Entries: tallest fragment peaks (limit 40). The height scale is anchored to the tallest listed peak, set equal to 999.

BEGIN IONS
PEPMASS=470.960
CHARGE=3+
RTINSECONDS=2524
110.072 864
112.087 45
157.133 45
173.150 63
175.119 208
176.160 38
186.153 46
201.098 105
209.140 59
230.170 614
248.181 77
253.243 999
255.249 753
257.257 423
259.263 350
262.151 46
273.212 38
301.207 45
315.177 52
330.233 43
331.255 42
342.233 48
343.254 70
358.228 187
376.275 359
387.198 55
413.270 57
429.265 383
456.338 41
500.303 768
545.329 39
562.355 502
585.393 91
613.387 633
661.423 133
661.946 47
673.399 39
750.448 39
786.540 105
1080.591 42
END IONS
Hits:
1) [TMT6plex]-QAALHVWK[TMT6plex], probability 0.99
Mods: a TMT 6/10/11-plex tag on the N-terminus and a TMT 6/10/11-plex tag on K8
Monoisotopic mass: 1409.8549 Da
Intensity explained: 54%
Bonds covered: 7 of 7
Protein match: TOG domain-containing protein (KIW84_030259, A0A9D5AZ25)
Protein's organism: Pisum sativum
Precursor neutral mass: 1409.858 Da
Residues the ladder does not order: none
Matched peaks:
110.07: imm(H)
500.30: b(3)
613.39: b(4)
230.17: tag ion
562.36: y(2)
429.27: b(2)
376.28: y(1)
358.23: b(1)
661.42: y(3)
585.39: a(4)
330.23: a(1)
750.45: b(5)
545.33: y(2)-17

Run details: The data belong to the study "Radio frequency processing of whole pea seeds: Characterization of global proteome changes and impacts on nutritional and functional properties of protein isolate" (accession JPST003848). Derived from Lathyrus oleraceus subsp. oleraceus. The sample: material: seed protein isolate. The enzyme used for digestion was trypsin. The data come from Q Exactive.